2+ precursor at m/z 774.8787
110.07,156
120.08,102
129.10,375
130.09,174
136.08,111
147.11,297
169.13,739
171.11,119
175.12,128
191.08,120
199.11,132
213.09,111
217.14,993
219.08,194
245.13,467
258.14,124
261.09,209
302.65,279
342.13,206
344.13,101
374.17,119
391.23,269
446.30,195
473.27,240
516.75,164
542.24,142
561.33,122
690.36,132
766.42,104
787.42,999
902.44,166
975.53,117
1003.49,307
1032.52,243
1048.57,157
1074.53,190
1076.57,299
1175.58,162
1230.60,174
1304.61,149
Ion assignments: 147.11 -> y1; 446.30 -> y4; 561.33 -> y5; 787.42 -> y7; 902.44 -> y8; 1003.49 -> y9; 1074.53 -> y10; 1175.58 -> y11; 1304.61 -> y12; 245.13 -> b2; 374.17 -> b3; 129.10 -> y1-H2O; 130.09 -> y1-NH3; 217.14 -> a2; 213.09 -> internal DP; 261.09 -> internal ME; 342.13 -> internal DPE; 542.24 -> internal PEDTV
Putative peptide: IMETATDPEDTVVK
Posterior probability: 99%
Modifications: none
Chemical formula: C65H109N15O26S
Monoisotopic mass: 1547.7389 Da
Error: +2.6 ppm
Share of listed intensity explained: 56%
Bond coverage: 9 of 13
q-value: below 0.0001
Residues the ladder does not order: I1-M2, P8-E9, T11-V13

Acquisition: Organism(s): Echinococcus multilocularis. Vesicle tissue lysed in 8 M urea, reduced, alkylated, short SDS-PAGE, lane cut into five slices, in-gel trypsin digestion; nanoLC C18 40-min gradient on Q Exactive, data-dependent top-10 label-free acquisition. The proteins underwent trypsin digestion. MS/MS fragmentation: HCD.